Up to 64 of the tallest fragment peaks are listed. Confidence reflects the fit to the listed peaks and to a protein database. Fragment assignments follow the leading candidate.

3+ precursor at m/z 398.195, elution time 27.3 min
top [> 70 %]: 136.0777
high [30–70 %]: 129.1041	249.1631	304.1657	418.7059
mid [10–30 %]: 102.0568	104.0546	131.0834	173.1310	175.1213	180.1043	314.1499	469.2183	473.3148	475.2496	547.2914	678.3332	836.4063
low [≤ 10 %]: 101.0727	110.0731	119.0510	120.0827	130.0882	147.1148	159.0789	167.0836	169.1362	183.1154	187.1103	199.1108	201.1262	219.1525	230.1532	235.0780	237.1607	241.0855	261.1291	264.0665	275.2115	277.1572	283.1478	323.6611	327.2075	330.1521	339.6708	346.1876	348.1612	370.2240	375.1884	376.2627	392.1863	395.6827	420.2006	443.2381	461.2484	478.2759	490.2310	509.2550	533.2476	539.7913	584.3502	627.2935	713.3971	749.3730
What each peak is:
| m/z | ion |
|---|---|
| 175.1213 | y1 +R |
| 346.1876 | y3 +GN |
| 509.2550 | y4 +Y |
| 323.6611 | y5++ +H |
| 101.0727 | a1 |
| 392.1863 | parent-H2O+++ |
| 104.0546 | imm(M) |
| 110.0731 | imm(H) |
| 136.0777 | imm(Y) |
Interpretation: QMSVTHYGNR, probability 90%
Explained intensity: 22%
Bonds covered: 4 of 9
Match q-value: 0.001
Protein: GGDEF domain-containing protein (RAK27_02335, A0AAW9JQA2)
Protein's organism: Carnobacterium maltaromaticum
Residues the ladder does not order: Q1-T5, G8-N9

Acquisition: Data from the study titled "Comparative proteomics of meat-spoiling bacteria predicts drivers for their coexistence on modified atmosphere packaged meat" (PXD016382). Sample conditions: material: bacterial cells; medium: meat simulation medium; time: exponential growth phase. The digestion used trypsin. Instrument used: Q Exactive HF-X. Fragmentation used: HCD.